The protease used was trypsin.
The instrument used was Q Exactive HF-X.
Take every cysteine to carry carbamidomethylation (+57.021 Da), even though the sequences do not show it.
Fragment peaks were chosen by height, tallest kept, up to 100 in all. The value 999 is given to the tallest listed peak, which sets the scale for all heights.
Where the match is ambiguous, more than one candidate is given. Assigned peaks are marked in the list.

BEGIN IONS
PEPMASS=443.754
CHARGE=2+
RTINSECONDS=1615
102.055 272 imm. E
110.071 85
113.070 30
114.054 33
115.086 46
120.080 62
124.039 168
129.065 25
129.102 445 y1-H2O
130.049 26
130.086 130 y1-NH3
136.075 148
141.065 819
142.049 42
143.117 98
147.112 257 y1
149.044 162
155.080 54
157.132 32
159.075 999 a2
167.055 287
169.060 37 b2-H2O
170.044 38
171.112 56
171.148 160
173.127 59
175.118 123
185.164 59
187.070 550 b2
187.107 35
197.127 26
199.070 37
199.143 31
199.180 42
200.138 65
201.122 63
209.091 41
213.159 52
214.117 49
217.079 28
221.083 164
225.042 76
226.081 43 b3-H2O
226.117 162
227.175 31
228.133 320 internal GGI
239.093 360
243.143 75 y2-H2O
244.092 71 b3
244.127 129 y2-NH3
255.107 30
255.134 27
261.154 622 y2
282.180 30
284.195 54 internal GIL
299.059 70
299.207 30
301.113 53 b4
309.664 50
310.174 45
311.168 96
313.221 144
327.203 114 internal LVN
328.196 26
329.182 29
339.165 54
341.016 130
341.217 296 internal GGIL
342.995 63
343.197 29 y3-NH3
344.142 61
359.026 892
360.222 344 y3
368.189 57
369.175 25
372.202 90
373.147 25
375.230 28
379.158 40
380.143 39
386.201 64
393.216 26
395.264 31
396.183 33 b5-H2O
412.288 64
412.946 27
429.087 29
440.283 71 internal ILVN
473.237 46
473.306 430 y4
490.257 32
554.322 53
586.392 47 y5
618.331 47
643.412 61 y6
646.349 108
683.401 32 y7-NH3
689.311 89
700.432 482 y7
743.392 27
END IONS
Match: GEGGILVNK, probability 99%
Mods: none
Formula: C38H67N11O13
Cleavages seen: 7 of 8
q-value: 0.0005